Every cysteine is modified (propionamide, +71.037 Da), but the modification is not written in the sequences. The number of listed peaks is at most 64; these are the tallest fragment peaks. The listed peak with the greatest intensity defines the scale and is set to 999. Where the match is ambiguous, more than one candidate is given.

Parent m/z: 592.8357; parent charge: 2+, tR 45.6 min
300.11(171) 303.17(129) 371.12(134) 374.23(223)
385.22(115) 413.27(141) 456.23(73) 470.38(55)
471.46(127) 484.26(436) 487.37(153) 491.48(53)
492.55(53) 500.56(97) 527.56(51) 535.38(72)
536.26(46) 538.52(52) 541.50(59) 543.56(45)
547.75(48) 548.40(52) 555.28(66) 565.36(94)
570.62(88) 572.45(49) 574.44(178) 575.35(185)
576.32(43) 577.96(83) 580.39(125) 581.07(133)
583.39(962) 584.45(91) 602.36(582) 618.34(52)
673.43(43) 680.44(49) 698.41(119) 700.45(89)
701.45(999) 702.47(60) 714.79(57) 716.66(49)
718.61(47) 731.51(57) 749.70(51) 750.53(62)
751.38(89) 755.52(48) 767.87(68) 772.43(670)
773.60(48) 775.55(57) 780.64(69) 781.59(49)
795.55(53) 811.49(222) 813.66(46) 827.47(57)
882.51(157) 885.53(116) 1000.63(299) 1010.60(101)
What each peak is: y2 +QR 303.17; y3 +A 374.23; y4 +I 487.37; y5 +D 602.36; y6 +V 701.45; y7 +A 772.43; y8 +L 885.53; y9 +D 1000.63; b3 +IAD 300.11; b4 +L 413.27; b5 +A 484.26; b6 +V 583.39; b7 +D 698.41; b8 +I 811.49; b9 +A 882.51; b10 +Q 1010.60; y4-17 470.38; y7-17 755.52; b6-18 565.36; b7-18 680.44; a4 385.22; b6 M+1 584.45; y6 M+1 702.47; y7 M+1 773.60
Top hit: IADLAVDIAQR (high)
Molecular formula: C51H89N15O17
Precursor error: +0.6 ppm
Backbone bonds with an ion: 9 of 10
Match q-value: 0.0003

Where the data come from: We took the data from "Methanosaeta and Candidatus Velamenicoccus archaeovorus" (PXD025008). The sample: run type: fraction series; organism: Methanosaeta and Candidatus Velamenicoccus archaeovorus (enrichment culture); material: cells; medium: methanogenic medium with limonene as carbon source; fraction: gel slice 10. Proteolysis was carried out with trypsin. Spectra were acquired by CID fragmentation; the instrument was LTQ Orbitrap Velos. Fragment m/z values are accurate only to about 0.5.